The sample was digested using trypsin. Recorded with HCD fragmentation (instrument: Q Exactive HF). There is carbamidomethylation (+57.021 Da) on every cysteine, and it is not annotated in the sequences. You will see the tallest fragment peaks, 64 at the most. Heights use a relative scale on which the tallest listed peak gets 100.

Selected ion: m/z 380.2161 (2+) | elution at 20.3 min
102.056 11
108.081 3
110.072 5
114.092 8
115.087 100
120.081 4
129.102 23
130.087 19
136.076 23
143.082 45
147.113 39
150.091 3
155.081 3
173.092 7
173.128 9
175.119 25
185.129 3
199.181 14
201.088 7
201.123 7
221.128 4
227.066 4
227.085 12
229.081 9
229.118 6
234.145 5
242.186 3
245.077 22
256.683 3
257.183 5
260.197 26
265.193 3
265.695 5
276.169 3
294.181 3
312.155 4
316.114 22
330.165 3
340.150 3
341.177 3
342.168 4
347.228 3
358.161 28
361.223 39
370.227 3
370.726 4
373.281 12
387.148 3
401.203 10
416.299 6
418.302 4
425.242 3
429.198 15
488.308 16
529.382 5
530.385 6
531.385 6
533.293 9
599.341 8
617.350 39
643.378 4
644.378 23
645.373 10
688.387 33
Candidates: {"AAEDLIK": "99%"}
Modified residues: none; Elemental formula: C33H58N8O12; Monoisotopic mass: 758.4174 Da; Mass error: +0.3 ppm; Explained intensity: 62%; Backbone bonds with an ion: 6 of 6; Precursor neutral mass: 758.418 Da
Fragment ions:
- 147.113: y1+
- 260.197: y2+
- 373.281: y3+
- 488.308: y4+
- 617.350: y5+
- 688.387: y6+
- 143.082: b2+
- 387.148: b4+
- 129.102: y1-H2O+
- 130.087: y1-NH3+
- 242.186: y2-H2O+
- 599.341: y5-H2O+
- 115.087: a2+
- 173.092: internal-AE-CO
- 201.088: internal-AE
- 201.123: internal-DL-CO
- 227.066: internal-ED-H2O
- 229.118: internal-DL
- 245.077: internal-ED
- 316.114: internal-AED
- 340.150: internal-EDL-H2O
- 358.161: internal-EDL
- 429.198: internal-AEDL
- 102.056: Imm-E